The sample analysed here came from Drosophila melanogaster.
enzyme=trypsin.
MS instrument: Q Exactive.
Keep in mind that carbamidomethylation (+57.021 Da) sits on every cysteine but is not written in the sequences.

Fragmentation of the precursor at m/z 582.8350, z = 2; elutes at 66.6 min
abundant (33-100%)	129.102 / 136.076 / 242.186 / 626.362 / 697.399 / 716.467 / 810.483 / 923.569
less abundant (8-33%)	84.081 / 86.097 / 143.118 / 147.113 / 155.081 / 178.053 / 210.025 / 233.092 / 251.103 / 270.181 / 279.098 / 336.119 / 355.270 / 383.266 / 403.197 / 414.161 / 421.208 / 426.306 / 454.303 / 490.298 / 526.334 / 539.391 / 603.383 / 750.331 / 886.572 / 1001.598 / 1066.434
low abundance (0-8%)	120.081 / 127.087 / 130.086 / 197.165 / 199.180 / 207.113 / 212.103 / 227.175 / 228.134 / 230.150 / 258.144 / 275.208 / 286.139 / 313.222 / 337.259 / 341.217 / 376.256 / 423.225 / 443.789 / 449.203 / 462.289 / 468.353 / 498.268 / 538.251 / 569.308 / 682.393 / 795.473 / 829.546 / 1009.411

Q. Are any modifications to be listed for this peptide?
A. None to report.

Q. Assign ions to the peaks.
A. K-NH3 immonium = 84.081, L/I immonium = 86.097, y1-H2O = 129.102, y1-NH3 = 130.086, Y immonium = 136.076, y1 = 147.113, a2 = 251.103, y2 = 275.208, b2 = 279.098, internal-DGI = 286.139, b3 = 336.119, internal-ILN = 341.217, y3 = 376.256, a4 = 421.208, y8^2 = 443.789, b4 = 449.203, internal-IILN = 454.303, y4 = 490.298, y5 = 603.383, y6 = 716.467, y7 = 829.546, y8 = 886.572, y9 = 1001.598

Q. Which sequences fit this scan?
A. YDGIILNTKK - 0.99
Another precursor seems to contribute: IKIIAPPERK (2+), giving b2 = 242.186, b3 = 355.270, b4 = 468.353, b5 = 539.391, y5 = 626.362, y6 = 697.399, y7 = 810.483, y8 = 923.569